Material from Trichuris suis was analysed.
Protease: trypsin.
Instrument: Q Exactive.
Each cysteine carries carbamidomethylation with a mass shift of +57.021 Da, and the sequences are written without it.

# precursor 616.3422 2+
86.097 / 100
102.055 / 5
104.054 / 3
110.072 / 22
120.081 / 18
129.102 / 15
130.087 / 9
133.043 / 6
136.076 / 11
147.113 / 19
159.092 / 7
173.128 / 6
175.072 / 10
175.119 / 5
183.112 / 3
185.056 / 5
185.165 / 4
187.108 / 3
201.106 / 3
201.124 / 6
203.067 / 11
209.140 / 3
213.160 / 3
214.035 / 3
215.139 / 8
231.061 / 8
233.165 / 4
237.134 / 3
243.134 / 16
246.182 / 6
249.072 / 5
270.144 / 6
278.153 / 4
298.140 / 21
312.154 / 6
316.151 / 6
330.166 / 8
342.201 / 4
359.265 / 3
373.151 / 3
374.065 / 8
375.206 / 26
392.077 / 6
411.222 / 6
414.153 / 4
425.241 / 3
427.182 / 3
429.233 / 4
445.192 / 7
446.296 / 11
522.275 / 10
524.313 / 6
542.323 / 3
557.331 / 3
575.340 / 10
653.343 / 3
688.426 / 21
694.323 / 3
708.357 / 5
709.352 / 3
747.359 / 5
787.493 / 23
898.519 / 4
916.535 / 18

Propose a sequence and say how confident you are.
1. DSLEVLESLVK | 99%

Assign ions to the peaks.
86.097 (imm. L/I); 102.055 (imm. E); 129.102 (y1-H2O); 130.087 (y1-NH3); 147.113 (y1); 173.128 (internal SL-CO); 175.072 (a2); 183.112 (internal SL-H2O); 185.056 (b2-H2O); 185.165 (internal VL-CO); 201.124 (internal SL); 203.067 (b2); 213.160 (internal VL); 215.139 (internal LE-CO); 243.134 (internal LE); 246.182 (y2); 298.140 (b3-H2O); 312.154 (internal SLE-H2O); 316.151 (b3); 330.166 (internal SLE); 342.201 (internal LEV); 359.265 (y3); 427.182 (b4-H2O); 429.233 (internal SLEV); 445.192 (b4); 446.296 (y4); 557.331 (y5-H2O); 575.340 (y5); 688.426 (y6); 787.493 (y7); 898.519 (y8-H2O); 916.535 (y8)

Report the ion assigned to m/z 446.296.
m/z 446.296, ion y4, the last 4 residues (SLVK), charge 1+.

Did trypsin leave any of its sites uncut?
Zero missed sites.

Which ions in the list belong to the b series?
b2, b3 and b4.

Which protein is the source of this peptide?
Vitellogenin domain-containing protein (M514_02266, A0A085NKW0), residues 2982 to 2992 (not unique: other genes encoding it, 1).